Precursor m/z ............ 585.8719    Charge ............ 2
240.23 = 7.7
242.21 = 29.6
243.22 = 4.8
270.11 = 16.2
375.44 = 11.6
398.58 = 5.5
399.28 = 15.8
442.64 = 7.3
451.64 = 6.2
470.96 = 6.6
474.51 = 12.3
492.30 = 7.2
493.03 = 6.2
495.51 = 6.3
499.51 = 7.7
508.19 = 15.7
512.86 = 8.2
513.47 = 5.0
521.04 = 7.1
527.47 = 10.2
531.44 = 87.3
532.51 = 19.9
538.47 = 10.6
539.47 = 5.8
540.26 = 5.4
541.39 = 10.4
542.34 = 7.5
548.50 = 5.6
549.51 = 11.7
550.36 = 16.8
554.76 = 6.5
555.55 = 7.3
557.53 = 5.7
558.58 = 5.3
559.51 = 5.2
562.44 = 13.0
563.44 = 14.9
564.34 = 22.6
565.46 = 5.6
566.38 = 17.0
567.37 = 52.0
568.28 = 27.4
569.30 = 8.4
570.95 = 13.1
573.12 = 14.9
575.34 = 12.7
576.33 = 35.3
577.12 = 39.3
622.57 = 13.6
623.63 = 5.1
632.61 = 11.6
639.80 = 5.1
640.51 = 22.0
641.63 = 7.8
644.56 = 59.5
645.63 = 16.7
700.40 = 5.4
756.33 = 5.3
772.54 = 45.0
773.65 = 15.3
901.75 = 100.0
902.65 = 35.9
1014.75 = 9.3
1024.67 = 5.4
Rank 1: (cam)-VLEKLGVTVR
Conf.: 85%
Other contenders: something else, probability 15%
Precursor mass error: +13.7 ppm
Species: Mus musculus
Observed mass: 1169.729 Da
Residues the ladder does not order: T8-R10
Fragment annotation: {"y3+": 375.44, "y4+": 474.51, "y5+": 531.44, "y6+": 644.56, "y7+": 772.54, "y8+": 901.75, "y9+": 1014.75, "y9++": 508.19, "b2+": 270.11, "b3+": 399.28, "b4+": 527.47, "b5+": 640.51, "y5-H2O+": 513.47, "b5-H2O+": 622.57, "a2+": 242.21, "precursor-H2O++": 577.12, "y5+ isotope": 532.51, "b5-H2O+ isotope": 623.63, "b5+ isotope": 641.63, "y6+ isotope": 645.63, "y7+ isotope": 773.65, "y8+ isotope": 902.65}

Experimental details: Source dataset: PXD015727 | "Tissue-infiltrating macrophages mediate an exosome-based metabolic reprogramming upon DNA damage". Organism of origin: Mus musculus. The sample: run type: fraction series; material: bone marrow-derived macrophage conditioned medium; medium: serum-free medium; time: 24 hours culture; extract: SDS-PAGE gel slices, in-gel trypsin digest. Protease for the digest: trypsin. Instrument: LTQ Orbitrap. Fragment masses are of low resolution, good to about 0.5 m/z.